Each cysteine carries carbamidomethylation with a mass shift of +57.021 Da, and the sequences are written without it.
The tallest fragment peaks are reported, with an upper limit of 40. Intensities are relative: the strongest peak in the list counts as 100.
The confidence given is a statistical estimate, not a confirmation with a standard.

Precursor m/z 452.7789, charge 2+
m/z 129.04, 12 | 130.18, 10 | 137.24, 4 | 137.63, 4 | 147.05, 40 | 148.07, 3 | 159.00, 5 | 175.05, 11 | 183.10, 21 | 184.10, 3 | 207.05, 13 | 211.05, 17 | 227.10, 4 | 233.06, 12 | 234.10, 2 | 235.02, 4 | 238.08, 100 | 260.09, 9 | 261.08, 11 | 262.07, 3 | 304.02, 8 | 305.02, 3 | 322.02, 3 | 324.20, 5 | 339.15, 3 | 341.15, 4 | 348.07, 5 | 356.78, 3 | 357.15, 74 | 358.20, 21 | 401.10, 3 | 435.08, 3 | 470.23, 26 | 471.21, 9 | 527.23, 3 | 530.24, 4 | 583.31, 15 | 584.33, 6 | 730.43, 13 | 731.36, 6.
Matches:
- SSFLLPIK (confidence 0.99)
PTMs: none | Chemical formula: C44H73N9O11 | Theoretical neutral mass: 903.5430 Da | Share of listed intensity explained: 52% | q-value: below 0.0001 | Protein match: Asp/Glu racemase (Tery_3123, Q10ZR9) | Location: 72-79 | Taxon: Trichodesmium erythraeum | Residues whose order the peaks leave open: none
Labelled peaks:
m/z 129.04, 12 [y1-H2O] | 130.18, 10 [unassigned] | 137.24, 4 [unassigned] | 137.63, 4 [unassigned] | 147.05, 40 [y1] | 148.07, 3 [unassigned] | 159.00, 5 [unassigned] | 175.05, 11 [b2] | 183.10, 21 [unassigned] | 184.10, 3 [unassigned] | 207.05, 13 [unassigned] | 211.05, 17 [unassigned] | 227.10, 4 [unassigned] | 233.06, 12 [unassigned] | 234.10, 2 [unassigned] | 235.02, 4 [unassigned] | 238.08, 100 [unassigned] | 260.09, 9 [y2] | 261.08, 11 [unassigned] | 262.07, 3 [unassigned] | 304.02, 8 [b3-H2O] | 305.02, 3 [unassigned] | 322.02, 3 [b3] | 324.20, 5 [unassigned] | 339.15, 3 [y3-H2O] | 341.15, 4 [unassigned] | 348.07, 5 [unassigned] | 356.78, 3 [unassigned] | 357.15, 74 [y3] | 358.20, 21 [y3 isotope] | 401.10, 3 [unassigned] | 435.08, 3 [b4] | 470.23, 26 [y4] | 471.21, 9 [y4 isotope] | 527.23, 3 [unassigned] | 530.24, 4 [b5-H2O] | 583.31, 15 [y5] | 584.33, 6 [y5 isotope] | 730.43, 13 [y6] | 731.36, 6 [y6 isotope].

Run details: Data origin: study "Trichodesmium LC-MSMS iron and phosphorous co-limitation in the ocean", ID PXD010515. Sample source (organism): Trichodesmium erythraeum IMS101. Recorded for this sample: strain: IMS101. Digest: trypsin. Tandem mass spectra were obtained on Orbitrap Fusion. The fragment scans are low resolution (about ±0.5 m/z).